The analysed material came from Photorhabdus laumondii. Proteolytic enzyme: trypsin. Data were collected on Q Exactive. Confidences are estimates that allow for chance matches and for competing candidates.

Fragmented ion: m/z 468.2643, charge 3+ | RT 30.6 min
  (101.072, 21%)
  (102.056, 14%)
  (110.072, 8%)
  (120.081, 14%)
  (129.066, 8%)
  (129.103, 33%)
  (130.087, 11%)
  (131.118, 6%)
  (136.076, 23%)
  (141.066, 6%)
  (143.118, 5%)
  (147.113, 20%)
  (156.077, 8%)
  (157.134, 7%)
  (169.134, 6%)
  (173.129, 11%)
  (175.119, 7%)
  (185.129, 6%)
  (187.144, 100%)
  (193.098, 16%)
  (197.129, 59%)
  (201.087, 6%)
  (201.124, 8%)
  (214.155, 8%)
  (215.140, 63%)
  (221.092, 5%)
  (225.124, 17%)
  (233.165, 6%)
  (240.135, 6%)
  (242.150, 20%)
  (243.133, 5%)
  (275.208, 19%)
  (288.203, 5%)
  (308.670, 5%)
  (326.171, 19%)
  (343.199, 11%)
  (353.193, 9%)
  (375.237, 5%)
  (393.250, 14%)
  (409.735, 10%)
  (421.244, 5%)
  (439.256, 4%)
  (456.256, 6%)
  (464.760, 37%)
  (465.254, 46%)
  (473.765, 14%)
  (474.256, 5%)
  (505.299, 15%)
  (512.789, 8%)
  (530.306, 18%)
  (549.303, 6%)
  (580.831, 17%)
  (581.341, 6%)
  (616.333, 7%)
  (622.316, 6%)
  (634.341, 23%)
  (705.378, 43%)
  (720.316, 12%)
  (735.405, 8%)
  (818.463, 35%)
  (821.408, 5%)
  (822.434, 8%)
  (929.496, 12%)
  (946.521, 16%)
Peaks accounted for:
* 101.072 = Q immonium
* 102.056 = a(1)
* 129.103 = y(1)-H2O
* 130.087 = y(1)-NH3
* 147.113 = y(1)
* 157.134 = int. LA-CO
* 185.129 = int. LA
* 201.087 = int. AE
* 214.155 = int. LQ-CO
* 215.140 = a(2)
* 225.124 = b(2)-H2O
* 242.150 = int. LQ
* 243.133 = b(2)
* 275.208 = y(2)
* 308.670 = y(5)-H2O^2+
* 326.171 = b(3)-H2O
* 343.199 = int. TLQ
* 353.193 = y(6)^2+
* 409.735 = y(7)^2+
* 439.256 = b(4)-H2O
* 464.760 = y(8)-H2O^2+
* 465.254 = y(8)-NH3^2+
* 473.765 = y(8)^2+
* 505.299 = y(4)
* 530.306 = y(9)^2+
* 580.831 = y(10)^2+
* 581.341 = y(10)^2+ isotope
* 616.333 = y(5)-H2O
* 634.341 = y(5)
* 705.378 = y(6)
* 818.463 = y(7)
* 929.496 = y(8)-NH3
* 946.521 = y(8)
Leading candidate: ELTLQLAETEKK, high
Intensity explained: 60%; Backbone bonds with an ion: 9 of 11; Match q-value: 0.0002; Taxon: Photorhabdus laumondii; Precursor neutral mass: 1401.771 Da; Order not fixed by the main ion series: E1-L2, T9-E10